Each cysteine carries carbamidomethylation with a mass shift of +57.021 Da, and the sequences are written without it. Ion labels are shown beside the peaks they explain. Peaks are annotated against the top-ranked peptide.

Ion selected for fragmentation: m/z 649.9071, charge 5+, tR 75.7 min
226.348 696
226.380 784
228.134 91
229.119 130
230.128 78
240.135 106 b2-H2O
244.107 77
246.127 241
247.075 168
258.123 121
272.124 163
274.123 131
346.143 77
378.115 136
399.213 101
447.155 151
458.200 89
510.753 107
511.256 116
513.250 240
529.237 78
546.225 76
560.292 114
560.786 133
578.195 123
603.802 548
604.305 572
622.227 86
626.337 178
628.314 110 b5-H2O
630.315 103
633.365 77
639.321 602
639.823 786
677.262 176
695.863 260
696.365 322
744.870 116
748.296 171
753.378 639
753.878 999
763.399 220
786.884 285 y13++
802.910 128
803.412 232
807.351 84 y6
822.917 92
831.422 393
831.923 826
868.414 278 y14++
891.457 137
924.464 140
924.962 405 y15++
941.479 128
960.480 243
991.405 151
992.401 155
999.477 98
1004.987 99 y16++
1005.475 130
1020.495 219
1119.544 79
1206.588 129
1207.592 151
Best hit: EKYPQTFDDICLYSEVSHLLSHCTFR
Confidence: possible, 60%
Next best: none of these, possible, 40%
Observed mass: 3244.499 Da
Probably co-isolated: AEMDMVAWGVDLASVEQHINSHR, charge 4, m/z 649.56; its peaks: y3 399.21, b4 447.16, y4 513.25, b5 578.20, y5 626.34, b6 677.26, y6 763.40, y7 891.46, b9 991.41, y8 1020.50

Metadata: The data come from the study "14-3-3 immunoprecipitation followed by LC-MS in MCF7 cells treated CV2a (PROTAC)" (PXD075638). The sample analysed here came from Homo sapiens. The study tests whether a molecular glue-based PROTAC (CV2a), linking a 14-3-3/ERα stabilizer to a VHL ligand, stabilizes the 14-3-3/ERα complex in cells. MCF7 cells were treated with vehicle (DMSO) or 10 µM CV2a for 6 or 24 h, and endogenous 14-3-3 was immunoprecipitated and its interactors were profiled by label-free LC-MS/MS. Recorded for this sample: strain: MCF7; material: cells; extract: pan-14-3-3 immunoprecipitation. For digestion, trypsin was used. The instrument was Orbitrap Exploris 480, and the fragmentation method was HCD.